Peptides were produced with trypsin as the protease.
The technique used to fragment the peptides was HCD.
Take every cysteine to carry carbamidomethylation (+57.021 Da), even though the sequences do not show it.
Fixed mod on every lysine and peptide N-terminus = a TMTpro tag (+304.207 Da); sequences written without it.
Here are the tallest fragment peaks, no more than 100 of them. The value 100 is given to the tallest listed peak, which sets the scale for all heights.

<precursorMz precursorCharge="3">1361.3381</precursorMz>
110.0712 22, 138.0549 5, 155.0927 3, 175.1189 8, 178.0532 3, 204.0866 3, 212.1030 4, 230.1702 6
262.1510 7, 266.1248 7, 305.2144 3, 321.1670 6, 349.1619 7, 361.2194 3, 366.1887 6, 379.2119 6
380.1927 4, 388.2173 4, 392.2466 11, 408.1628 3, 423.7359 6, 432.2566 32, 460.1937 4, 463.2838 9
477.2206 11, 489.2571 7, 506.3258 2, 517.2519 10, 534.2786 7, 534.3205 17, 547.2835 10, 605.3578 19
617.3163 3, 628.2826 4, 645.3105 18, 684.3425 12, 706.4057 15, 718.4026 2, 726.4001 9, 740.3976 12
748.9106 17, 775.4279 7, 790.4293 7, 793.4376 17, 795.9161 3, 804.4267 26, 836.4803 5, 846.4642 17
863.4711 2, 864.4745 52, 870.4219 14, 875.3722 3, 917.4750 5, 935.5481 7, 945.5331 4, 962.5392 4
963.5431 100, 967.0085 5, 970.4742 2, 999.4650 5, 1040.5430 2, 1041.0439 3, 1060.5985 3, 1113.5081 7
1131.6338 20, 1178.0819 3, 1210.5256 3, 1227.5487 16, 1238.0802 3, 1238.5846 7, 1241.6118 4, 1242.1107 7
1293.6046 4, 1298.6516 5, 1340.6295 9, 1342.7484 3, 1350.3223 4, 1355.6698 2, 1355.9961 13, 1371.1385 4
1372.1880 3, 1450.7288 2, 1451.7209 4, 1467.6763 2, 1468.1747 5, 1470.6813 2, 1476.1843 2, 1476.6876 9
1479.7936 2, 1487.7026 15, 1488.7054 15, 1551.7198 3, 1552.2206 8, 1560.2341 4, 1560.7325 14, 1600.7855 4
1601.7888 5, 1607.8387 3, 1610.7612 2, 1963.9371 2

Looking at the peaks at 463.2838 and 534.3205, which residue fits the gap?
The spacing of 71.0367 matches alanine (A), whose residue mass is 71.0371.

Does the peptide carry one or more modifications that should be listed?
No, nothing to report.

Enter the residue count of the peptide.
34 residues in total.

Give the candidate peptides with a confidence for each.
SAAATSAVPAPNHQPEVFCNQIFINNEWHDAVSR (confidence 0.99)

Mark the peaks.
* 110.0712 = imm. H
* 175.1189 = y1
* 212.1030 = internal-PN
* 262.1510 = y2
* 266.1248 = internal-HQ
* 305.2144 = intact tag
* 349.1619 = internal-PNH
* 361.2194 = y3
* 380.1927 = internal-PAPN
* 392.2466 = b1
* 432.2566 = y4
* 463.2838 = b2
* 477.2206 = internal-PNHQ
* 506.3258 = a3
* 517.2519 = internal-PAPNH
* 534.3205 = b3
* 547.2835 = y5
* 605.3578 = b4
* 645.3105 = internal-PAPNHQ
* 684.3425 = y6
* 706.4057 = b5
* 740.3976 = b13^2
* 775.4279 = b6-18
* 793.4376 = b6
* 795.9161 = b14-17^2
* 804.4267 = b14^2
* 836.4803 = a7
* 846.4642 = b7-18
* 864.4745 = b7
* 870.4219 = y7
* 917.4750 = b16^2
* 935.5481 = a8
* 945.5331 = b8-18
* 963.5431 = b8
* 967.0085 = b17^2
* 999.4650 = y8
* 1040.5430 = b18^2
* 1041.0439 = b18^2 13C
* 1060.5985 = b9
* 1113.5081 = y9
* 1131.6338 = b10
* 1210.5256 = y10-17
* 1227.5487 = y10
* 1238.0802 = y20^2
* 1238.5846 = y20^2 13C
* 1241.6118 = b21^2
* 1242.1107 = b21^2 13C
* 1293.6046 = y21-17^2
* 1340.6295 = y11
* 1355.6698 = prec-17^3
* 1467.6763 = y24-17^2
* 1468.1747 = y24-17^2 13C
* 1470.6813 = y12-17
* 1476.1843 = y24^2
* 1479.7936 = b13
* 1487.7026 = y12
* 1488.7054 = y12 13C
* 1551.7198 = y26-17^2
* 1552.2206 = y26-17^2 13C
* 1560.2341 = y26^2
* 1600.7855 = y13
* 1601.7888 = y13 13C
* 1607.8387 = b14